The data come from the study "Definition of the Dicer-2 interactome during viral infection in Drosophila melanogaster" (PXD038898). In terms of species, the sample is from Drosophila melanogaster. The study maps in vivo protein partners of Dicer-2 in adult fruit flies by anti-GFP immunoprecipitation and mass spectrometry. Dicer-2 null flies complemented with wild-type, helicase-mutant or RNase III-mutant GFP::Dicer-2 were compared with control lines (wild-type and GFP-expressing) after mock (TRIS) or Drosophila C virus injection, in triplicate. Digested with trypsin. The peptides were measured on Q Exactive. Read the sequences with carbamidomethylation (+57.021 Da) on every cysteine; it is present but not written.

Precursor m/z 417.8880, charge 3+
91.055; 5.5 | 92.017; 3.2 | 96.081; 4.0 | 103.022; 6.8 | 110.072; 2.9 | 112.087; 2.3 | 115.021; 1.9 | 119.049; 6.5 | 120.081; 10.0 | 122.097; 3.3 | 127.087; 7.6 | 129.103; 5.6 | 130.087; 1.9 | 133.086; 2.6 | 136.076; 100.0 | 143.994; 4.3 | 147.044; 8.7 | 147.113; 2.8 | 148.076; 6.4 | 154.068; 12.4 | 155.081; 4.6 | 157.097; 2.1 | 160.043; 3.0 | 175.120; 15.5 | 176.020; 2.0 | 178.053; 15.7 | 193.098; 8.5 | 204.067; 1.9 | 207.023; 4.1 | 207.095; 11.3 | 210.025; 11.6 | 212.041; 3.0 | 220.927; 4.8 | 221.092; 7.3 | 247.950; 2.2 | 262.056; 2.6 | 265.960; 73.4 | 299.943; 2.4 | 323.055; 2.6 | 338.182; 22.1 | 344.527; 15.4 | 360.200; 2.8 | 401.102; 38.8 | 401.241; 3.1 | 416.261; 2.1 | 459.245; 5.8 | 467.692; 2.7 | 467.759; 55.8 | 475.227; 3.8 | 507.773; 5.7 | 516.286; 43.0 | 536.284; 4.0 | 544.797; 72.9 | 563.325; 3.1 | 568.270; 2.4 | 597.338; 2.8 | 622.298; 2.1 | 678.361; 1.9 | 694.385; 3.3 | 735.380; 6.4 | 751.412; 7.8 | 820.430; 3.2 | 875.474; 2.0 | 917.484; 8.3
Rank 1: YGPPLRTEYR (0.99)
Mods: none | Precursor mass error: +1.1 ppm | Cleavages seen: 6 of 9 | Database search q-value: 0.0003 | From protein: Serine-arginine protein 55 (B52, P26686) | Organism: Drosophila melanogaster | Observed mass: 1250.642 Da
Identified fragments: imm. R-NH3 (112.087) | int(GP-CO) (127.087) | imm. Y (136.076) | int(GP) (155.081) | y(1) (175.120) | a(2) (193.098) | b(2) (221.092) | y(2) (338.182) | y(8)^3 (344.527) | y(7)-NH3^2 (459.245) | y(7)^2 (467.759) | y(8)-NH3^2 (507.773) | y(8)^2 (516.286) | y(9)-NH3^2 (536.284) | y(9)^2 (544.797) | y(4) (568.270) | int(PLRTE) (597.338) | int(PPLRTE) (694.385) | y(6)-NH3 (820.430) | y(7)-NH3 (917.484)